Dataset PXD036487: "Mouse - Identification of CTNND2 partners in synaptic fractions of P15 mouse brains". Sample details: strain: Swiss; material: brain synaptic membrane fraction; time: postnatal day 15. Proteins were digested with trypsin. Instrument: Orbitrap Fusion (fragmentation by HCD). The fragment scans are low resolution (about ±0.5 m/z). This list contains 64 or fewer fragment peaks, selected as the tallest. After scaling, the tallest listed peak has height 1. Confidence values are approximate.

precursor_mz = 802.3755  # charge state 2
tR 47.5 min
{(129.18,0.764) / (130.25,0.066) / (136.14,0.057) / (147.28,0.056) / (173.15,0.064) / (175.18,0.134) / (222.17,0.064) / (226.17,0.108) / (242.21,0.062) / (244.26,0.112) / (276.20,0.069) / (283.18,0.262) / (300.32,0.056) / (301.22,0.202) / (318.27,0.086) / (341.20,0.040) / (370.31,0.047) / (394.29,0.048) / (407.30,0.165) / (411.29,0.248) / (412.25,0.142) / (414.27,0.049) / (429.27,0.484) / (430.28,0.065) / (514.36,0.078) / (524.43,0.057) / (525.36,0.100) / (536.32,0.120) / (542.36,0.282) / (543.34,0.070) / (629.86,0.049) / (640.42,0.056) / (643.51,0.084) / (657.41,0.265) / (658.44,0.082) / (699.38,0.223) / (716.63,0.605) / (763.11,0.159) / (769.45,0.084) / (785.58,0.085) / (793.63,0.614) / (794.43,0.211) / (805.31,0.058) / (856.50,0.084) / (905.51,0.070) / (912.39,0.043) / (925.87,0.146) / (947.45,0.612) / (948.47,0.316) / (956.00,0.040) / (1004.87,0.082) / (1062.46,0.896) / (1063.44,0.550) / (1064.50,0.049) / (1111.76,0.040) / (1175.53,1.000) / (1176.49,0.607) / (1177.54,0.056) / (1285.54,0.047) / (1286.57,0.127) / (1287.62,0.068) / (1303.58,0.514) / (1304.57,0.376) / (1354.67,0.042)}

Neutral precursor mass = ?
That works out to 1602.736 Da: (m/z − 1.00728) × 2.

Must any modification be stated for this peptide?
No.

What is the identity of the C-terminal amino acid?
Arginine (R)

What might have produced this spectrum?
#1 GDKQLDFTYEMTR 99%

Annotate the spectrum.
136.14,Imm-Y
173.15,b_2
175.18,y_1
276.20,y_2
283.18,b_3-H2O
301.22,b_3
407.30,y_3
411.29,b_4-H2O
429.27,b_4
430.28,b_4 isotope
514.36,a_5
524.43,b_5-H2O
525.36,b_5-NH3
536.32,y_4
542.36,b_5
543.34,b_5 isotope
640.42,b_6-NH3
643.51,y_10-H2O 2+
657.41,b_6
658.44,b_6 isotope
699.38,y_5
716.63,y_11 2+
793.63,prec-H2O 2+
905.51,b_8
947.45,y_7
948.47,y_7 isotope
1062.46,y_8
1063.44,y_8 isotope
1175.53,y_9
1176.49,y_9 isotope
1286.57,y_10-NH3
1287.62,y_10-NH3 isotope
1303.58,y_10
1304.57,y_10 isotope

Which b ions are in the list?
b2, b3, b4, b5, b6 and b8.

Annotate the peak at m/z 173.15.
The peak at m/z 173.15 comes from b_2, that is, the first 2 residues (GD), charge 1+.